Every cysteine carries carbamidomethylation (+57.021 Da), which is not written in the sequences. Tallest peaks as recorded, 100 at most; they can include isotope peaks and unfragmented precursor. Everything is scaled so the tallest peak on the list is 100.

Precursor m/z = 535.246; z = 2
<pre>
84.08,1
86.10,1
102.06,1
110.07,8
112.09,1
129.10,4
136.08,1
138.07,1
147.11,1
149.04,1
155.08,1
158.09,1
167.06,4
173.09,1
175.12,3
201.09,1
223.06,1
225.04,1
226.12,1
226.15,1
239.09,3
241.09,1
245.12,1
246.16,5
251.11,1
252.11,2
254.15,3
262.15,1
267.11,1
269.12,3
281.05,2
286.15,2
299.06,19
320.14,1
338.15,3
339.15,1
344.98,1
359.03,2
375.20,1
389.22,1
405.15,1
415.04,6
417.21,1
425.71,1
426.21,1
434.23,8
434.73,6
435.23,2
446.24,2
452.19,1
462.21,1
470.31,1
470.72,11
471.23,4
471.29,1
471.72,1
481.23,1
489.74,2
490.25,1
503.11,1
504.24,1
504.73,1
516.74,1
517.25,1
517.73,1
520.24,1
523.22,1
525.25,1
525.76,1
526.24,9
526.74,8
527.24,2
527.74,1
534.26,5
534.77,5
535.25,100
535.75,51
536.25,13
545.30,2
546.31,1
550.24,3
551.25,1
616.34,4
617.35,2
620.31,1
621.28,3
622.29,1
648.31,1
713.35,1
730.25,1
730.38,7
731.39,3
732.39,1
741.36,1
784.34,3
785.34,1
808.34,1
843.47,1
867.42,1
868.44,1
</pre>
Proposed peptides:
#1 ERYAGACSR | high
PTMs: only the fixed ones | Monoisotopic mass: 1068.4771 Da | Matched intensity: 61% | Backbone bonds with an ion: 7 of 8 | Neutral mass: 1068.477 Da
Fragment assignments: 102.06 = a1, 112.09 = imm(R-NH3), 136.08 = imm(Y), 158.09 = y1-NH3, 175.12 = y1, 245.12 = y2-NH3, 262.15 = y2, 267.11 = y5-NH3(2+), 269.12 = b2-NH3, 286.15 = b2, 405.15 = y3-NH3, 462.21 = y8-NH3(2+), 470.72 = y8(2+), 471.23 = y8(2+) iso1, 471.72 = y8(2+) iso2, 520.24 = b4, 526.24 = p-H2O(2+), 526.74 = p-H2O(2+) iso1, 527.24 = p-H2O(2+) iso2, 527.74 = p-H2O(2+) iso3, 535.25 = p(2+), 535.75 = p(2+) iso1, 536.25 = p(2+) iso2, 550.24 = y5, 620.31 = a6, 621.28 = y6, 648.31 = b6, 784.34 = y7, 785.34 = y7 iso1, 808.34 = b7

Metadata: The enzyme used for digestion was trypsin.